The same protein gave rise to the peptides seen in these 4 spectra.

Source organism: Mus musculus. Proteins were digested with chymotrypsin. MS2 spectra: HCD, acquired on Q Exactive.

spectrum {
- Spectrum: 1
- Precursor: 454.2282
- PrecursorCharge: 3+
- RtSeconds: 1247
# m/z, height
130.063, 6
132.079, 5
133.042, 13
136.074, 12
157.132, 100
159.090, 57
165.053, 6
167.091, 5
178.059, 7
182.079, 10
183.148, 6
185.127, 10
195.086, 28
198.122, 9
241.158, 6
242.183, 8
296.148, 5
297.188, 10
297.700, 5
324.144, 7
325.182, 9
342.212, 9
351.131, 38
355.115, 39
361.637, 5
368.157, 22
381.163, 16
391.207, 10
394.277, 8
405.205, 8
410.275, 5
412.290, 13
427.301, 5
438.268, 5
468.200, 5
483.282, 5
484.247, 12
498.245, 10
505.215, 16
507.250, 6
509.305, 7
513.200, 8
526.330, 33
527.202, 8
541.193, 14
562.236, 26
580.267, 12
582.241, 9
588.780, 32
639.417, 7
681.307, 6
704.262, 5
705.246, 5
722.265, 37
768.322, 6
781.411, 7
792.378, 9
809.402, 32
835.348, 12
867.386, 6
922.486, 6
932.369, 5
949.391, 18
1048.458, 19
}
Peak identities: 182.079 y1 +Y; 368.157 y2 +W; 505.215 y3 +H; 562.236 y4 +G; 722.265 y5 +C[+57.0215]; 361.637 y5++; 835.348 y6 +L; 949.391 y7 +N; 1048.458 y8 +V; 588.780 y9++ +K; 185.127 b2 +AI; 412.290 b4 +KV; 526.330 b5 +N; 639.417 b6 +L; 932.369 y7-NH3; 580.267 y9-NH3++; 394.277 b4-H2O; 509.305 b5-NH3; 157.132 a2; 167.091 internal GH-CO; 195.086 internal GH; 242.183 internal IK; 296.148 internal HW-CO; 324.144 internal HW; 342.212 internal KVN; 355.115 internal C[+57.0215]GH; 381.163 internal GHW; 468.200 internal LC[+57.0215]GH; 541.193 internal C[+57.0215]GHW; 133.042 C(cam) immonium; 136.074 Y immonium; 159.090 W immonium
Putative peptide: AIKVNLC[+57.0215]GHWY, probability 99%

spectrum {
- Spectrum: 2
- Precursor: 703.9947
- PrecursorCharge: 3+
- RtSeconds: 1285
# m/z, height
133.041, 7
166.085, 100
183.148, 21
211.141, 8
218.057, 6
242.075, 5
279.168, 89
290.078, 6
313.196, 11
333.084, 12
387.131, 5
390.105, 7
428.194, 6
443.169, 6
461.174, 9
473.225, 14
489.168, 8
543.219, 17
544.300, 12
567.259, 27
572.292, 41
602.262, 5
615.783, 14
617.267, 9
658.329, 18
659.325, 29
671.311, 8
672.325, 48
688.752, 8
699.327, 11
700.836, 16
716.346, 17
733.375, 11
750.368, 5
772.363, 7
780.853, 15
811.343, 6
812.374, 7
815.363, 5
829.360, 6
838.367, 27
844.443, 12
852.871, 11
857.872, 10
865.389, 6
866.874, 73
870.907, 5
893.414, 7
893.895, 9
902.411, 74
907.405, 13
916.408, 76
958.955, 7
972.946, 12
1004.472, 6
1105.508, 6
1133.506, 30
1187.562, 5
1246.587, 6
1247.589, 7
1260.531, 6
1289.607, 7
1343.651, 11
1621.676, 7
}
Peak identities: 166.085 y1 +F; 279.168 y2 +L; 313.196 b3 +RGV; 473.225 b4 +C[+57.0215]; 572.292 b5 +V; 659.325 b6 +S; 716.346 b7 +G; 844.443 b8 +K; 1004.472 b9 +C[+57.0215]; 1133.506 b10 +E; 567.259 b10++; 615.783 b11++ +P; 1343.651 b12 +I; 672.325 b12++; 700.836 b13++ +G; 780.853 b14++ +C[+57.0215]; 838.367 b15++ +D; 866.874 b16++ +G; 916.408 b17++ +V; 972.946 b18++ +L; 699.327 b7-NH3; 829.360 b15-H2O++; 857.872 b16-H2O++; 907.405 b17-H2O++; 544.300 a5; 1105.508 a10; 183.148 internal PI-CO; 211.141 internal PI; 218.057 internal GC[+57.0215]; 290.078 internal C[+57.0215]E; 333.084 internal GC[+57.0215]D; 387.131 internal C[+57.0215]EP; 390.105 internal GC[+57.0215]DG; 428.194 internal PIGC[+57.0215]; 543.219 internal PIGC[+57.0215]D; 133.041 C(cam) immonium
Putative peptide: RGVC[+57.0215]VSGKC[+57.0215]EPIGC[+57.0215]DGVLF, probability 99%

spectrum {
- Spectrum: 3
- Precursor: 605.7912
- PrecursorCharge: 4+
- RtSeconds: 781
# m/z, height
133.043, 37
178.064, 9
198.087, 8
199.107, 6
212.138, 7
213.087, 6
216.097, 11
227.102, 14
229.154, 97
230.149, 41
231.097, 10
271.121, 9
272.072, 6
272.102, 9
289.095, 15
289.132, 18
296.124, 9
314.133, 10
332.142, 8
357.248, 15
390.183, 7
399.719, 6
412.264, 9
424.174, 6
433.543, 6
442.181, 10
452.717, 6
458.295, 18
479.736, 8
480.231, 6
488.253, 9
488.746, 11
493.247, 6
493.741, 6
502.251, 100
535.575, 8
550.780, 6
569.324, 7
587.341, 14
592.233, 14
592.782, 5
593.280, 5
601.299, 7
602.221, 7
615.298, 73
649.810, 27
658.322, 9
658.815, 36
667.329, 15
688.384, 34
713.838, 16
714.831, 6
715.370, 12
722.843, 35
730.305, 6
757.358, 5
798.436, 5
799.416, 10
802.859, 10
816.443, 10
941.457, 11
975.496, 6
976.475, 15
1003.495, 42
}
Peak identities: 229.154 y2 +PL; 357.248 y3 +K; 458.295 y4 +T; 587.341 y5 +E; 688.384 y6 +T; 816.443 y7 +Q; 976.475 y8 +C[+57.0215]; 289.132 b2 +C[+57.0215]K; 390.183 b3 +T; 592.233 b5 +SD; 452.717 b8++ +GRV; 1003.495 b9 +V; 502.251 b9++; 550.780 b10++ +P; 615.298 b11++ +E; 658.815 b12++ +S; 722.843 b13++ +Q; 802.859 b14++ +C[+57.0215]; 535.575 b14+++; 569.324 y5-H2O; 798.436 y7-H2O; 799.416 y7-NH3; 399.719 y7-H2O++; 479.736 y8-H2O++; 480.231 y8-NH3++; 271.121 b2-H2O; 272.102 b2-NH3; 493.247 b9-H2O++; 493.741 b9-NH3++; 649.810 b12-H2O++; 713.838 b13-H2O++; 133.043 a1; 975.496 a9; 198.087 internal SQ-H2O; 199.107 internal PE-CO; 212.138 internal KT-H2O; 213.087 internal TE-H2O; 216.097 internal SQ; 227.102 internal PE; 230.149 internal KT; 231.097 internal TE; 289.095 internal QC[+57.0215]; 296.124 internal PES-H2O; 314.133 internal PES; 332.142 internal TET; 412.264 internal GRVV; 602.221 internal PESQC[+57.0215]
Putative peptide: C[+57.0215]KTSDGRVVPESQC[+57.0215]QTETKPL, probability 99%

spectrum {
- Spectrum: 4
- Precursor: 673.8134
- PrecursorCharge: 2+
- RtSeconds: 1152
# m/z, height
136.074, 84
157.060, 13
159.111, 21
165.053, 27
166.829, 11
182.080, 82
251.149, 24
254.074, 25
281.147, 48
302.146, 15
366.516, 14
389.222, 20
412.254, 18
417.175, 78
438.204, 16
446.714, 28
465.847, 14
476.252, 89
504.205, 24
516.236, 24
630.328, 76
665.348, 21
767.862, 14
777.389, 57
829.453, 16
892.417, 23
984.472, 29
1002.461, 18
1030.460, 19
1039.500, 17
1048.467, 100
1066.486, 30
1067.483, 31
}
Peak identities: 182.080 y1 +Y; 281.147 y2 +V; 389.222 b3 +KM[+15.9949]L; 476.252 b4 +S; 630.328 b6 +PG; 777.389 b7 +F; 892.417 b8 +D; 446.714 b8++; 1066.486 b10 +SS; 412.254 b4-CH4SO; 438.204 b8-NH3++; 1048.467 b10-H2O; 302.146 internal PGF; 417.175 internal PGFD; 504.205 internal PGFDS; 136.074 Y immonium; 1067.483 b10 isotope
Putative peptide: KM[+15.9949]LSPGFDSSVY, probability 99%

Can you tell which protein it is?
ADAMTS-like protein 2 (Adamtsl2, Q7TSK7).

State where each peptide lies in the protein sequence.
RGVCVSGKCEPIGCDGVLF (177-195), KMLSPGFDSSVY (657-668), CKTSDGRVVPESQCQTETKPL (770-790), AIKVNLCGHWY (933-943).

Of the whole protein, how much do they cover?
Coverage 7% (63/957 residues).